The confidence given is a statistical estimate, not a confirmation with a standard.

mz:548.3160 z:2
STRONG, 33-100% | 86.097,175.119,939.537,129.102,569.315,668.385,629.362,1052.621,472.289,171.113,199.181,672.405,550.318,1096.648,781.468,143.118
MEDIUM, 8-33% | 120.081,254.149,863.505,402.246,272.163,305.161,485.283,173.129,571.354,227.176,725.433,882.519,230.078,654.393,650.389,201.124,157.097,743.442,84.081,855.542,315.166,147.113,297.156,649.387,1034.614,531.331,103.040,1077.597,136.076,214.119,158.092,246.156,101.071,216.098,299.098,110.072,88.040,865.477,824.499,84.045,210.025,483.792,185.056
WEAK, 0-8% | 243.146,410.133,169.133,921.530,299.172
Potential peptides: {"(carb)-IGTIVHKER": 0.85, "something else": 0.15}
Mass error: -2.0 ppm; Matched intensity: 41%; Bonds covered: 6 of 8; Protein: Small ribosomal subunit protein eS4B (RPS4B, P0CX36); Observed mass: 1094.617 Da; Order not fixed by the main ion series: H6-E8
Fragment assignments:
175.119: y1
569.315: y4
668.385: y5
781.468: y6
882.519: y7
939.537: y8
157.097: b1
214.119: b2
315.166: b3
158.092: y1-NH3
297.156: b3-H2O
129.102: a1
254.149: int(GTI-H2O)
272.163: int(GTI)
84.045: immonium E-H2O
84.081: immonium K-NH3
86.097: immonium L/I
110.072: immonium H

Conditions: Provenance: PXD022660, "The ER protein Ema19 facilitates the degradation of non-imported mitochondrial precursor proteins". Species listed for the study: Chlamydomonas reinhardtii and Saccharomyces cerevisiae. Recorded for this sample: material: cell lysate; medium: full medium with 2% glucose; extract: GFP-Trap co-immunoprecipitation, on-bead tryptic digest. Cleaved with trypsin. These spectra were measured on Q Exactive HF. Where isotope peaks gave a fragment's charge, it was converted to its singly charged m/z.